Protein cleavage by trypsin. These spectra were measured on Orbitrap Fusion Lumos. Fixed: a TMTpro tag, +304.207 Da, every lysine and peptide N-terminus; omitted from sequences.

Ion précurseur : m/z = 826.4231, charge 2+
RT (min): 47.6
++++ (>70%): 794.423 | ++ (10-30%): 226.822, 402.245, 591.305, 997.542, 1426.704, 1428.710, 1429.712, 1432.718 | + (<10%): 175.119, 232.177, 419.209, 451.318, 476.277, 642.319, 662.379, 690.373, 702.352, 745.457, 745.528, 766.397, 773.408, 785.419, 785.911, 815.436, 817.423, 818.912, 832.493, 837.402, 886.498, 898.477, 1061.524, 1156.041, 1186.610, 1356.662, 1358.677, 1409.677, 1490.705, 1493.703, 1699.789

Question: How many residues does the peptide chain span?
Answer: The peptide has 12 residues.

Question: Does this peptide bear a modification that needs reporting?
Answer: Yes. To report: oxidation on M5.

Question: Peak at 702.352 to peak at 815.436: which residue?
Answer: The peaks are 113.084 apart, matching leucine or isoleucine (L/I) with residue mass 113.084.

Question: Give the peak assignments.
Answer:
* 175.119 = y1
* 402.245 = y3
* 702.352 = y6
* 815.436 = y7
* 476.277 = b2
* 591.305 = b3
* 690.373 = b4
* 837.402 = b5
* 898.477 = y8-CH4SO
* 997.542 = y9-CH4SO
* 773.408 = b5-CH4SO
* 886.498 = b6-CH4SO
* 662.379 = a4
* 794.423 = precursor-CH4SO++
* 817.423 = precursor-H2O++

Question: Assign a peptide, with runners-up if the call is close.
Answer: GNDVM(ox)IANDNLR (almost certain, 99%)

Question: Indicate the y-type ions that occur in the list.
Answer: y1, y3, y6 and y7.

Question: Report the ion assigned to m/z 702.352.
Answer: At m/z 702.352 the ion is y6, which denotes the last 6 residues (ANDNLR), charge 1+.